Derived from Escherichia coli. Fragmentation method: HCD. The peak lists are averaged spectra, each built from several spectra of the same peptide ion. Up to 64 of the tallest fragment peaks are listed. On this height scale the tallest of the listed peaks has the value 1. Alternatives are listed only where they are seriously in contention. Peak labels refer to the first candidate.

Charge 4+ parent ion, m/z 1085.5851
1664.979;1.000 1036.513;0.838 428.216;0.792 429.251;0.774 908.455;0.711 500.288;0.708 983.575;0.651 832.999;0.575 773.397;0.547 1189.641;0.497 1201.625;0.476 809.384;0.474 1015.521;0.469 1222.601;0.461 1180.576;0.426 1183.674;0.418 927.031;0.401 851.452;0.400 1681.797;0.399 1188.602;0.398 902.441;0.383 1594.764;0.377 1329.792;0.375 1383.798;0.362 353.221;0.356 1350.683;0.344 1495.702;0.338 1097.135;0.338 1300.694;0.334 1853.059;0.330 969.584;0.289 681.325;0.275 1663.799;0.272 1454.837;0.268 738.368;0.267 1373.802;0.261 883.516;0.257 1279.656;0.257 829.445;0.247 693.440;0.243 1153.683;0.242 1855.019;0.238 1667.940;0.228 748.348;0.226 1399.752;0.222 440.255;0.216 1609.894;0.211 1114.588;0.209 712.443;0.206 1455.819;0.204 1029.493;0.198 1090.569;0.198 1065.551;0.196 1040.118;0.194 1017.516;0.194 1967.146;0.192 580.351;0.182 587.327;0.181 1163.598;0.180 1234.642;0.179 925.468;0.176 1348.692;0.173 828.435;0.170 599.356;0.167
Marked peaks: 1664.979 -> y16, 1036.513 -> b9, 429.251 -> y4, 908.455 -> b8, 500.288 -> y5, 983.575 -> y19(2+), 832.999 -> y16(2+), 809.384 -> b7, 1222.601 -> b10, 1183.674 -> y11, 927.031 -> y18(2+), 1681.797 -> b15, 1594.764 -> b14, 1329.792 -> y26(2+), 1383.798 -> y13, 353.221 -> int PALA, 1495.702 -> b13, 1097.135 -> y21(2+), 1853.059 -> y18, 969.584 -> y9, 681.325 -> b6, 1663.799 -> b15-H2O, 1454.837 -> y14, 883.516 -> y17(2+), 1153.683 -> y22(2+), 748.348 -> b13(2+), 712.443 -> y7, 1455.819 -> y14+i, 1065.551 -> b20-NH3(2+), 1040.118 -> y20(2+), 1017.516 -> b19(2+), 580.351 -> int PALALN, 599.356 -> y6
Putative peptide: IDDHTVQVQWSADVSPALALNILSTPIASIVDEKLVAPNAK, probability 99%
Formula: C194H316N50O62 | Monoisotopic mass: 4338.3111 Da | Explained intensity: 58% | Bonds covered: 23 of 40